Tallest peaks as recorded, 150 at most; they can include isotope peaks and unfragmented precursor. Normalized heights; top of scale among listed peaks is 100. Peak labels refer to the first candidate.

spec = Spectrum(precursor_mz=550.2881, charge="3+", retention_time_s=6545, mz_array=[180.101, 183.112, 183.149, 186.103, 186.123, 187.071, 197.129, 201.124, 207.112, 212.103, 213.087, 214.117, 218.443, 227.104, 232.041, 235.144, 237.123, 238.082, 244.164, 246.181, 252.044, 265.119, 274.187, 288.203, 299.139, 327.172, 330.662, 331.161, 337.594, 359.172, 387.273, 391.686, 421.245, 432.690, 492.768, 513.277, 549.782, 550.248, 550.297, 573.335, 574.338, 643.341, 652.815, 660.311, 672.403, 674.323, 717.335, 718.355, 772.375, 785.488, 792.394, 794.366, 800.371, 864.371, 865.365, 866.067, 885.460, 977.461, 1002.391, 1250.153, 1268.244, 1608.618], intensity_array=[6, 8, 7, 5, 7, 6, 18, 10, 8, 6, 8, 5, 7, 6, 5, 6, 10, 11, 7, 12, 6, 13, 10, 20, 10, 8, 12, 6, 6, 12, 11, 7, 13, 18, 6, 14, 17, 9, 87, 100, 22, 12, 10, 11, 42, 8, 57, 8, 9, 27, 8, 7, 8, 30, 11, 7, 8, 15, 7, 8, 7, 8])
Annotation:
274.187,y2 +VR
387.273,y3 +I
573.335,y5 +GE
672.403,y6 +V
785.488,y7 +L
513.277,b4
660.311,b5 +M[Oxidation]
330.662,b5++
717.335,b6 +G
359.172,b6++
864.371,b7 +M[Oxidation]
432.690,b7++
977.461,b8 +L
800.371,b7-CH4SO
187.071,internal GE
331.161,b5++ isotope
574.338,y5 isotope
Likeliest peptide: RLNEM[Oxidation]GM[Oxidation]LVGEIVR - near certain
Chemical formula: C68H121N21O22S2; Precursor error: -0.7 ppm; Explained intensity: 46%; Protein: Ferrous iron transport protein A (feoA-1, Q8KBP2); Location: 26-39; Species: Chlorobaculum tepidum; Order taken from the database: R1-E4, G10-E11, V13-R14

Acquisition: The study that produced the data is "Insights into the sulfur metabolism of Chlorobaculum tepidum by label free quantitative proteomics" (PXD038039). Origin (species): Chlorobaculum tepidum TLS. Sample details: material: whole cell lysate; time: 20 hours post incubation. Cleaved with trypsin. Peptide fragmentation: HCD.